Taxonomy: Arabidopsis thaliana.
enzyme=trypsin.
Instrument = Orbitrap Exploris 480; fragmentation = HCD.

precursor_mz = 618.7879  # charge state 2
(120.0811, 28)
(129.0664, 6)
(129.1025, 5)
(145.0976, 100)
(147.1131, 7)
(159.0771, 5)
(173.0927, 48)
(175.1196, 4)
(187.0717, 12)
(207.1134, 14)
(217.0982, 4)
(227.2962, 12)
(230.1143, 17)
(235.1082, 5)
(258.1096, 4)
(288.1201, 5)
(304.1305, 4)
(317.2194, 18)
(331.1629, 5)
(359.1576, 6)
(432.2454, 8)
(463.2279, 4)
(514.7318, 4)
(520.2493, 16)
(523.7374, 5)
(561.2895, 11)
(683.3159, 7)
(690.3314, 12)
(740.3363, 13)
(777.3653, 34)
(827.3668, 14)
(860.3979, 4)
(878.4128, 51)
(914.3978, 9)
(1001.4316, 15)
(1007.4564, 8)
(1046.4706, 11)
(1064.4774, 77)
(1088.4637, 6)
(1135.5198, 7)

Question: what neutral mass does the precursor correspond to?
With 1.00728 as the proton mass, (m/z − 1.00728) × 2 = 1235.561 Da.

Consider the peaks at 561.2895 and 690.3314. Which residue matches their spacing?
The gap equals 129.0419 and corresponds to glutamate (E), which has a residue mass of 129.0426.

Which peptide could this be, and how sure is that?
TAGETSEEDGLK
Match confidence: 90%
Alternative assignments: none

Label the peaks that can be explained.
AG internal at 129.0664; y1-18 at 129.1025; a2 at 145.0976; y1 at 147.1131; GE-28 internal at 159.0771; b2 at 173.0927; GE internal at 187.0717; b3 at 230.1143; AGE internal at 258.1096; GET internal at 288.1201; y3 at 317.2194; a4 at 331.1629; b4 at 359.1576; y4 at 432.2454; y10-18^2+ at 523.7374; y5 at 561.2895; y6 at 690.3314; y7 at 777.3653; y8-18 at 860.3979; y8 at 878.4128; y9 at 1007.4564; y10-18 at 1046.4706; y10 at 1064.4774; y11 at 1135.5198

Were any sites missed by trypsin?
Count: 0.

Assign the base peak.
The peak at m/z 145.0976 is the ion a2, which here means the first 2 residues (TA), charge 1+, minus CO.

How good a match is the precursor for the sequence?
theoretical_mz=618.7831; error=+7.7 ppm.